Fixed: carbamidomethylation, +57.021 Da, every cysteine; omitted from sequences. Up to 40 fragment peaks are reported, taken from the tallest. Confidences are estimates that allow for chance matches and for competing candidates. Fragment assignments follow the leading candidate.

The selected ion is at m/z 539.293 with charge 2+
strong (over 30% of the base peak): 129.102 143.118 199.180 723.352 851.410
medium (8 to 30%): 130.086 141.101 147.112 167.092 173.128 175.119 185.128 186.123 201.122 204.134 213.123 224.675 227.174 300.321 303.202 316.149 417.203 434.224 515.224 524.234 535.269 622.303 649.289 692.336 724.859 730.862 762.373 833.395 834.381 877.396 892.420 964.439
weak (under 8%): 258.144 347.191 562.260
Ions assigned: 147.112 (y1), 347.191 (y3), 434.224 (y4), 535.269 (y5), 622.303 (y6), 723.352 (y7), 851.410 (y8), 227.174 (b2), 129.102 (y1-H2O), 130.086 (y1-NH3), 258.144 (y2-H2O), 833.395 (y8-H2O), 834.381 (y8-NH3), 199.180 (a2)
Peptide call: LLQTSTSAEK
Estimated confidence: 99%
Explained intensity: 44%
Bond coverage: 7 of 9
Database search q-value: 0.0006
Organism: Arabidopsis thaliana
Neutral mass: 1076.571 Da
Order not fixed by the main ion series: A8-E9

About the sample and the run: The sample was obtained from Arabidopsis thaliana. Experimental condition: material: anthers; time: flower stage 12-15; extract: immunoprecipitate. Protease: trypsin. Fragmentation was carried out by HCD, with LTQ as the instrument.